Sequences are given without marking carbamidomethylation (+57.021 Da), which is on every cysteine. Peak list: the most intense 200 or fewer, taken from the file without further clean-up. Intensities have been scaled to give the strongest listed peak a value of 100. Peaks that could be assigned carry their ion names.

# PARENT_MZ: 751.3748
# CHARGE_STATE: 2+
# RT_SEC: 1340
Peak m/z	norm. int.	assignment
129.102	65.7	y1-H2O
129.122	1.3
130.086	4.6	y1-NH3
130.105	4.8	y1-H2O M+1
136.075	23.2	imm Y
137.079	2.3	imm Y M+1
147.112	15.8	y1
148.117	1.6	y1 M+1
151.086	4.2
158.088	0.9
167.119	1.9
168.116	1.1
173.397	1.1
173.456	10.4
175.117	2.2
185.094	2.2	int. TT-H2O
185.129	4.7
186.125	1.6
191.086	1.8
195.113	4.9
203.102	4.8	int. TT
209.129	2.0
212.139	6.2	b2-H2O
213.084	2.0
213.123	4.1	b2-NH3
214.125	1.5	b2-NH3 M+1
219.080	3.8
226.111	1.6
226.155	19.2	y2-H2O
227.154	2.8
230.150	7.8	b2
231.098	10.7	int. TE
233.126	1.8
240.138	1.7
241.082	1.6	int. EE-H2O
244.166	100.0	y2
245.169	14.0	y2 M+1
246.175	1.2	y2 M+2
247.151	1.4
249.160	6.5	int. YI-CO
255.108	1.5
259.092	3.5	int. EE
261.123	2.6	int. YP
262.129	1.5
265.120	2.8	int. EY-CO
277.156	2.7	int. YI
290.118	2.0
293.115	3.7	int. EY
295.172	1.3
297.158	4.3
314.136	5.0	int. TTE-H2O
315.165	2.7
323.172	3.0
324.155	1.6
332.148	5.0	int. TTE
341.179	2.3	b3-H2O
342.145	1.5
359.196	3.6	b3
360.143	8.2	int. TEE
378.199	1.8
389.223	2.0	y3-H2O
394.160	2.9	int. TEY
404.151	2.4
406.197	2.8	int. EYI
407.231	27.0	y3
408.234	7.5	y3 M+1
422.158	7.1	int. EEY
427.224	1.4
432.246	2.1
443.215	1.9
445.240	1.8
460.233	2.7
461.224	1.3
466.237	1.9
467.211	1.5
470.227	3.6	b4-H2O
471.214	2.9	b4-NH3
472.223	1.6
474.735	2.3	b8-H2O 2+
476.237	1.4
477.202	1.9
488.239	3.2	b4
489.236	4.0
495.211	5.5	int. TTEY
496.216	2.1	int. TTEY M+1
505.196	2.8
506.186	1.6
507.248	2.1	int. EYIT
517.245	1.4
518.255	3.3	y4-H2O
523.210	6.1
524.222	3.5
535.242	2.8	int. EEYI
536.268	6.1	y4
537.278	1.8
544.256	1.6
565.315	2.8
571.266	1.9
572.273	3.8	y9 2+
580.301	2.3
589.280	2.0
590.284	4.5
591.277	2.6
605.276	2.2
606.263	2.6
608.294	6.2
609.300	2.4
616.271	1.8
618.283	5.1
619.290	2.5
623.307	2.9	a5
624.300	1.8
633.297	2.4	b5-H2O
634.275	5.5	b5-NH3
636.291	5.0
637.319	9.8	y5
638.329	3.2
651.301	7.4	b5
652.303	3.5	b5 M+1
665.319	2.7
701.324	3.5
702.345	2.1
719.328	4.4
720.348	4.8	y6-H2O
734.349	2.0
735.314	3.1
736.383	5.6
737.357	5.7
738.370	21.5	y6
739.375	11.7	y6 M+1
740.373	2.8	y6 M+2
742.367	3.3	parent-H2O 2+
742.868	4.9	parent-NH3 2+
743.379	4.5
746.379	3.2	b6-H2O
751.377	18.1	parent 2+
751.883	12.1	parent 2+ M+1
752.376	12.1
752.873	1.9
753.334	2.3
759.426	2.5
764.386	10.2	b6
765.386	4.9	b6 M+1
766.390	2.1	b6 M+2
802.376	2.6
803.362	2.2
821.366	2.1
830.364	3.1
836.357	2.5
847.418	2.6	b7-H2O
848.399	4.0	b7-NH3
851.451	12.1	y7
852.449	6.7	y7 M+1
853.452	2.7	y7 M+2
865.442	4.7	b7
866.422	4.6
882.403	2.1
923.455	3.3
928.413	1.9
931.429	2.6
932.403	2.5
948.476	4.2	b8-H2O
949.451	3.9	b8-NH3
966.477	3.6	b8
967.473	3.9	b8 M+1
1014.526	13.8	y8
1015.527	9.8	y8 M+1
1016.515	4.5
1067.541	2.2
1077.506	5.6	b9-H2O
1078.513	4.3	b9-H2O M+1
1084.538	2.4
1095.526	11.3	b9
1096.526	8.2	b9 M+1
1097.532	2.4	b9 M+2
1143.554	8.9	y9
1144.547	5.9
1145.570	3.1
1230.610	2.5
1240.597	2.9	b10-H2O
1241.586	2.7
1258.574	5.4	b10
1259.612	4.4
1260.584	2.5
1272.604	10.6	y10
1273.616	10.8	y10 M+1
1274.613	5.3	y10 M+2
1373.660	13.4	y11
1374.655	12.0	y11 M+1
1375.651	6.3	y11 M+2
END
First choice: KTEEYITTEYPK (confident)
Calculated monoisotopic mass: 1500.7348 Da
Matched intensity: 72%
Cleavages seen: 11 of 11
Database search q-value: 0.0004
Protein: Aspartate--ammonia ligase (asnA, P58824)

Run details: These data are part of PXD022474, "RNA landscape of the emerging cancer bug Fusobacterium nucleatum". The biological source of the sample is Fusobacterium nucleatum subsp. nucleatum ATCC 23726. The study maps the RNA landscape of Fusobacterium nucleatum and tests the regulatory sRNA FoxI by proteomics. Total protein or outer membrane fractions were analysed from bacteria carrying an empty vector, a FoxI overexpression plasmid, or a plasmid expressing the mutant FoxI-3C, with a gel region of interest analysed. Sample details: strain: ATCC 23726. The protease used was trypsin. Instrument: Orbitrap Fusion (fragmentation by HCD).